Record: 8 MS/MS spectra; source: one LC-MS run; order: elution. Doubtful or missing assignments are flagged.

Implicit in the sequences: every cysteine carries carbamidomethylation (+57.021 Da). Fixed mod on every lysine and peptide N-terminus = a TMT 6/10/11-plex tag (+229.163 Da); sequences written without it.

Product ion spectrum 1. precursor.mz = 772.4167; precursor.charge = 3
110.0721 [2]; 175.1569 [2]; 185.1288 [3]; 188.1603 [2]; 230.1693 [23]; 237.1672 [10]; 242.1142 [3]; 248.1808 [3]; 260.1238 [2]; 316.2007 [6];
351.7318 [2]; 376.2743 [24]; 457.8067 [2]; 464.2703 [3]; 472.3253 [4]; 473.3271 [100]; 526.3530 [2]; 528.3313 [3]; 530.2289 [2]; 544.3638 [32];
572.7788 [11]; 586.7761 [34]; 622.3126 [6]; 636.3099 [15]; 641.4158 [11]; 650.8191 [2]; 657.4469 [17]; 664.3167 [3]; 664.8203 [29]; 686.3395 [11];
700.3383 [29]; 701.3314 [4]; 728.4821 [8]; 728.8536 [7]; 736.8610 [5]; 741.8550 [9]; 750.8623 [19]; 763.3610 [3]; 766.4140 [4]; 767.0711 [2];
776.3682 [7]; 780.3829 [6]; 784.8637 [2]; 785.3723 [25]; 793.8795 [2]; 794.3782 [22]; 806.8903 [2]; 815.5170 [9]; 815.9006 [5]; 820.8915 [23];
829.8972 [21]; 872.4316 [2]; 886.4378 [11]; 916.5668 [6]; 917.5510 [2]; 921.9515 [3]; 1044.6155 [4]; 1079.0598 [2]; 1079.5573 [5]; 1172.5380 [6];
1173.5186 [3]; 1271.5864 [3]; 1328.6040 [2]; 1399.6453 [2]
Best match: no reliable match

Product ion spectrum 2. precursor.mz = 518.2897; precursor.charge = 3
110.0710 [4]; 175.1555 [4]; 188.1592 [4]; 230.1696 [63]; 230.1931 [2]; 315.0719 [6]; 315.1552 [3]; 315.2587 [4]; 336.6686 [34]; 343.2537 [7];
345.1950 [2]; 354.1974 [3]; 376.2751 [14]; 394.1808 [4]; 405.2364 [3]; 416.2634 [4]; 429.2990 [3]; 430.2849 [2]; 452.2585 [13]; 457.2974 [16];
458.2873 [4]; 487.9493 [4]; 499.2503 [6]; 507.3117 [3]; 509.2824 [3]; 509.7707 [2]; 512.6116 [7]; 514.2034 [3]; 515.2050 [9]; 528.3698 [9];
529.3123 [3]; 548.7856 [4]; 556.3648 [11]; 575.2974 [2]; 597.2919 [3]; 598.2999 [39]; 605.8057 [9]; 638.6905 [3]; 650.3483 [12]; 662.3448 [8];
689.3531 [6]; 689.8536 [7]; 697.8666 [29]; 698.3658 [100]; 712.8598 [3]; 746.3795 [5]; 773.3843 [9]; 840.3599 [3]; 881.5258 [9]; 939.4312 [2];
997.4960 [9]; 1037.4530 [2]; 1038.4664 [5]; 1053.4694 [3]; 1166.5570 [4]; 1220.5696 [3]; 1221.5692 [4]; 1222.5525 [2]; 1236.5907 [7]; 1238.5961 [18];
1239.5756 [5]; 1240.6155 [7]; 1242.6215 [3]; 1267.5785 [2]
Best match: LNVPLDNCK, carrying a sodium ion in place of a proton (+21.982 Da) at an undetermined site
Posterior probability: 90%
Interpreted peaks: 230.1696 cleaved tag, 457.2974 b(2), 376.2751 y(1), 650.3483 y(3), 556.3648 b(3), 605.8057 y(8)++, 528.3698 a(3), 997.4960 y(6), 343.2537 b(1), 512.6116 parent-NH3+++, 499.2503 y(6)++, 315.2587 a(1), 548.7856 y(7)++, 394.1808 y(4)++, 597.2919 y(8)-NH3++, 429.2990 a(2)

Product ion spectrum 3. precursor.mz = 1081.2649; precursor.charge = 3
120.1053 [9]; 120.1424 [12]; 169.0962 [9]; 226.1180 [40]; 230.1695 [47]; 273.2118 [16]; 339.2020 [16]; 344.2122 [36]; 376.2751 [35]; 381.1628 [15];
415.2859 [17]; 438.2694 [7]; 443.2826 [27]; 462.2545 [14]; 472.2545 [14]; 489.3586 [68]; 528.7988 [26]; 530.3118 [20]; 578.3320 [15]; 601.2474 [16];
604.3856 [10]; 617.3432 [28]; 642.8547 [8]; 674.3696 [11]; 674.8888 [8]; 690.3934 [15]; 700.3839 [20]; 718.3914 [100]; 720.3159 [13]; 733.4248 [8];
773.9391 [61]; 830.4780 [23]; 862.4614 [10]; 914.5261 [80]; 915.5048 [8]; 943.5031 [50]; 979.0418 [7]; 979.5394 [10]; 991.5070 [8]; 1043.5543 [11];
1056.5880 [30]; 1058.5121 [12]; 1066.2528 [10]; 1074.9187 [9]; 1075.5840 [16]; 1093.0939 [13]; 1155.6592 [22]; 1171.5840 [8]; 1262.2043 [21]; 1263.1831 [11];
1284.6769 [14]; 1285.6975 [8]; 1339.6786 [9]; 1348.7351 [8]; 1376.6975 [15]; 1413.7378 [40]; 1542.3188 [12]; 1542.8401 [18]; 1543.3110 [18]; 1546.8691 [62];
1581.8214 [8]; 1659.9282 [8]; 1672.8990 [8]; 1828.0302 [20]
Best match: NVSSTPQIVEEPALPTKEEEDIK at M+1
Posterior probability: 99%
Taxon: Gallus gallus
Order not fixed by the main ion series: P6-Q7, P12-A13, P15-T16
Interpreted peaks: 718.3914 b(5), 914.5261 y(12)++, 489.3586 y(2), 1546.8691 y(9), 773.9391 y(9)++, 943.5031 b(7), 230.1695 cleaved tag, 1413.7378 b(11), 226.1180 internal PQ, 344.2122 b(1), 376.2751 y(1), 1056.5880 b(8), 617.3432 b(4), 443.2826 b(2), 830.4780 y(10)++, 1155.6592 b(9), 1262.2043 y(18)++, 700.3839 b(5)-H2O, 1828.0302 y(12), 530.3118 b(3), 415.2859 a(2), 339.2020 internal PQI, 1376.6975 b(21)++, 690.3934 a(5), 1284.6769 b(10), 1093.0939 y(15)++, 1043.5543 y(14)++, 862.4614 y(5), 979.5394 y(13)++ M+1, 604.3856 y(3), 1074.9187 parent-H2O+++, 169.0962 internal PA, 991.5070 y(6), 674.8888 y(7)++, 1659.9282 y(10), 915.5048 a(7), 1581.8214 b(13), 733.4248 y(4), 979.0418 y(13)++, 438.2694 internal PQIV

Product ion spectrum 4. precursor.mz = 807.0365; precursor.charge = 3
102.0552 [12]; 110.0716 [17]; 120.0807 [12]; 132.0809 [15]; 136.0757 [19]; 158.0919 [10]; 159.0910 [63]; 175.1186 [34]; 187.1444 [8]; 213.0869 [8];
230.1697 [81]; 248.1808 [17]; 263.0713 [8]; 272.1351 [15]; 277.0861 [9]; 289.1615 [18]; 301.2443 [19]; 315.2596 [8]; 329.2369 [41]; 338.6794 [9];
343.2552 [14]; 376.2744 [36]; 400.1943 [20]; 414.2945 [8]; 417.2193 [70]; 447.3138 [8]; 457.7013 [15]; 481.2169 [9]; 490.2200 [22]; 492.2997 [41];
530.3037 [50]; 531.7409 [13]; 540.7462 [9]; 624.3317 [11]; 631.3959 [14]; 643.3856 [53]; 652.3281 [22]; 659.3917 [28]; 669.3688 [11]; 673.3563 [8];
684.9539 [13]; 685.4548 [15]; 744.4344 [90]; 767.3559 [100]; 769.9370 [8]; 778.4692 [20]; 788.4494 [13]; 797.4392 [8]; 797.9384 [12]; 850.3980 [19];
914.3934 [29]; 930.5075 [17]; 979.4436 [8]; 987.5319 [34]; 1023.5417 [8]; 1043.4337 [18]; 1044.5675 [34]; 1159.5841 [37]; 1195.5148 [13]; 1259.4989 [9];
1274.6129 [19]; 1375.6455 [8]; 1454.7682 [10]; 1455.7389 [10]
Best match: VYCDM[Oxidation]ETDN[Deamidated]GGWTLIQNR at M+1
Posterior probability: 90%
Taxon: Gallus gallus
Order not fixed by the main ion series: none
Interpreted peaks: 767.3559 b(4), 744.4344 y(6), 230.1697 cleaved tag, 417.2193 y(3), 159.0910 imm(W), 643.3856 y(5), 530.3037 y(4), 329.2369 b(1), 492.2997 b(2), 1159.5841 y(10), 987.5319 y(8), 175.1186 y(1), 1044.5675 y(9), 914.3934 b(5), 652.3281 b(3), 400.1943 y(3)-NH3, 1274.6129 y(11), 850.3980 b(5)-CH4SO, 136.0757 imm(Y), 301.2443 a(1), 1043.4337 b(6), 289.1615 y(2), 930.5075 y(7), 272.1351 y(2)-NH3, 1195.5148 b(8)-CH4SO, 102.0552 imm(E), 624.3317 a(3), 158.0919 y(1)-NH3, 1259.4989 b(8), 277.0861 internal M[Oxidation]E, 1375.6455 y(12)

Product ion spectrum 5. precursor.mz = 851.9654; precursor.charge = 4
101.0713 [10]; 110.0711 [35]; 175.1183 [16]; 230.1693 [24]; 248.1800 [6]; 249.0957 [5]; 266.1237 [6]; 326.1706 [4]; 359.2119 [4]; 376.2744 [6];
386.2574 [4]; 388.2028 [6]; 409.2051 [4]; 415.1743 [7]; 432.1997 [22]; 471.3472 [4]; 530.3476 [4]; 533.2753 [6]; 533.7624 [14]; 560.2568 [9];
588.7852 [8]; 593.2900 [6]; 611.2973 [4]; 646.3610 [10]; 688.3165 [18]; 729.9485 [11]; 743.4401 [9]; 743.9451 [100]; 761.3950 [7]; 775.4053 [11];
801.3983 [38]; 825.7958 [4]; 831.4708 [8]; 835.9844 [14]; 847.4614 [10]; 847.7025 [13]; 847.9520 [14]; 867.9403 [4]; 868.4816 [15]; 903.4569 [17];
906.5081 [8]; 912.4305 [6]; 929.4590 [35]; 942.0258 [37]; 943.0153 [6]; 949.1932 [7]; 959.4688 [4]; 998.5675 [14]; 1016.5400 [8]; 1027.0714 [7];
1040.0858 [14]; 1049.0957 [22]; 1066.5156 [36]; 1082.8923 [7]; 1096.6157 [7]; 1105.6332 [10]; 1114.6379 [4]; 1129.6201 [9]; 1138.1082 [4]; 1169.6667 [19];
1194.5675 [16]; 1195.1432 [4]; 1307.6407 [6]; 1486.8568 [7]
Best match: ESSLEQILKPSPDLTIQHQLQQPCR at M+1
Posterior probability: 99%
Taxon: Gallus gallus
Order not fixed by the main ion series: P10-S11, P12-D13, P23-C24
Interpreted peaks: 743.9451 b(9)++, 801.3983 y(6), 942.0258 b(13)++, 1066.5156 y(8), 110.0711 imm(H), 929.4590 y(7), 230.1693 cleaved tag, 432.1997 y(3), 1049.0957 b(15)++, 1169.6667 b(17)++, 688.3165 y(5), 903.4569 b(6), 175.1183 y(1), 1194.5675 y(9), 868.4816 b(19)+++, 835.9844 b(11)++, 1040.0858 b(15)-H2O++, 533.7624 y(8)++, 998.5675 b(14)++, 775.4053 b(5), 847.4614 parent-NH3++++, 646.3610 b(4), 1105.6332 b(16)++, 101.0713 imm(Q), 1129.6201 b(8), 560.2568 y(4), 1016.5400 b(7), 1096.6157 b(16)-H2O++, 761.3950 y(12)++, 415.1743 y(3)-NH3, 266.1237 internal QH, 912.4305 y(7)-NH3, 533.2753 b(3), 326.1706 internal PDL, 959.4688 y(16)++, 611.2973 internal PSPDLT, 825.7958 b(18)+++, 359.2119 b(1), 1138.1082 y(17)++, 471.3472 internal LK

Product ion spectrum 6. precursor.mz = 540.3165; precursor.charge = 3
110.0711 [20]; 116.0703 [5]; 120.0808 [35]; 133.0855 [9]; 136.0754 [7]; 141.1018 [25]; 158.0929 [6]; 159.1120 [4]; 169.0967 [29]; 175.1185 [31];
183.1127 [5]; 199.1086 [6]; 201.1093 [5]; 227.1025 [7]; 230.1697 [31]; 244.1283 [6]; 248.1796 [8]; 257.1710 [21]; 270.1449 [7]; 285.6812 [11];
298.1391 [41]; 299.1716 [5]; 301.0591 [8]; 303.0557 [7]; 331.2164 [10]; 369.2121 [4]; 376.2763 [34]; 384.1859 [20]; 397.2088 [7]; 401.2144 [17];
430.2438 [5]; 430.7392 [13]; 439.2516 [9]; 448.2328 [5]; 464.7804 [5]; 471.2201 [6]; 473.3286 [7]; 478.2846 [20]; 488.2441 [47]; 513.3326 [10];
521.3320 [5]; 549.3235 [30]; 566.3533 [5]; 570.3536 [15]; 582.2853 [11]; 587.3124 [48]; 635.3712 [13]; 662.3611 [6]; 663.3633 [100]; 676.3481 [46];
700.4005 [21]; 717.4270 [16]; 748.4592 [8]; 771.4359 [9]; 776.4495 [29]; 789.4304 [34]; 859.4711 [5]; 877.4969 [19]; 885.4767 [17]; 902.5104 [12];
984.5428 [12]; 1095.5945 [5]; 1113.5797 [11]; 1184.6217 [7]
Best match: W[Dioxidation]IDLIFGHK
Posterior probability: 90%
Taxon: Gallus gallus
Order not fixed by the main ion series: I2-D3
Interpreted peaks: 676.3481 b(3), 120.0808 imm(F), 789.4304 b(4), 376.2763 y(1), 230.1697 cleaved tag, 700.4005 y(4)-NH3, 257.1710 y(2)++, 110.0711 imm(H), 717.4270 y(4), 570.3536 y(3), 902.5104 b(5), 285.6812 y(3)++, 513.3326 y(2), 448.2328 b(1)

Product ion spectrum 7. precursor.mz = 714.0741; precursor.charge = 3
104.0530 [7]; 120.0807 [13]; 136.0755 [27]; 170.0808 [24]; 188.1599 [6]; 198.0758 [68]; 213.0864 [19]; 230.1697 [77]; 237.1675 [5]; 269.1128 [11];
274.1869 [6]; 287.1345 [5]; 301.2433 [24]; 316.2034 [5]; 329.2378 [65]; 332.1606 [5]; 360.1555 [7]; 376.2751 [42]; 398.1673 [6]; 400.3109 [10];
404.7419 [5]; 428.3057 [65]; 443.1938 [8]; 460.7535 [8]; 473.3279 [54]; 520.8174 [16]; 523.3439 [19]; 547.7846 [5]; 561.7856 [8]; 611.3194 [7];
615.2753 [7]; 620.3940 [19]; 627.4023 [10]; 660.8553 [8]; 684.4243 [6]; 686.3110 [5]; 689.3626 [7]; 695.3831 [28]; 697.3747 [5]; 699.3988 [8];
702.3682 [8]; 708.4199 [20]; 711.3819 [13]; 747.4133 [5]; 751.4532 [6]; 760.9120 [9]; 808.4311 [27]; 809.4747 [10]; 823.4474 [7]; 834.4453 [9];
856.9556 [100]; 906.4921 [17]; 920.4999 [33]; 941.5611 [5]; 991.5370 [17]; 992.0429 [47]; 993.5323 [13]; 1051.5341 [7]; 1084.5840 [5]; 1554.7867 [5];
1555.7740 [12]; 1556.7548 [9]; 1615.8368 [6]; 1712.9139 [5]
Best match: no confident match

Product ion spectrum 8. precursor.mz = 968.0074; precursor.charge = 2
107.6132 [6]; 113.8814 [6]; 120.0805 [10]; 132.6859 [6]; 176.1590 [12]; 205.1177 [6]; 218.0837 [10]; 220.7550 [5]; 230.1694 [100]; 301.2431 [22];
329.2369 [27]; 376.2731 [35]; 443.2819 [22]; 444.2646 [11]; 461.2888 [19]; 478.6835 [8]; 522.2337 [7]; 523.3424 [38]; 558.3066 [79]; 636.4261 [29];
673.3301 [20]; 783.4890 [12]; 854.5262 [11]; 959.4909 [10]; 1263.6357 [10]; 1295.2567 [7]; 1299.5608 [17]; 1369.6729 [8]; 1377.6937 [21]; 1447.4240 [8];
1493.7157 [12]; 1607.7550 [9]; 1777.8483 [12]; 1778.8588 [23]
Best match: VNN[Deamidated]DFTCAFIFK
Posterior probability: 80%
Alternatives: VN[Deamidated]NDFTCAFIFK, 10%
Interpreted peaks (best match): 230.1694 cleaved tag, 558.3066 b(3), 523.3424 y(2), 376.2731 y(1), 636.4261 y(3), 329.2369 b(1), 443.2819 b(2), 301.2431 a(1), 1377.6937 y(9), 673.3301 b(4), 1299.5608 b(9), 783.4890 y(4), 854.5262 y(5), 959.4909 parent-NH3++, 120.0805 imm(F)

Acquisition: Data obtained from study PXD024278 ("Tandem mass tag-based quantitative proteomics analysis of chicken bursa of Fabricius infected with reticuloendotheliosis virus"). The analysed material came from Gallus gallus. Recorded for this sample: strain: specific-pathogen-free chicken; material: bursa of Fabricius; fraction: 5. The digestion used trypsin. Acquisition: HCD on Q Exactive Plus.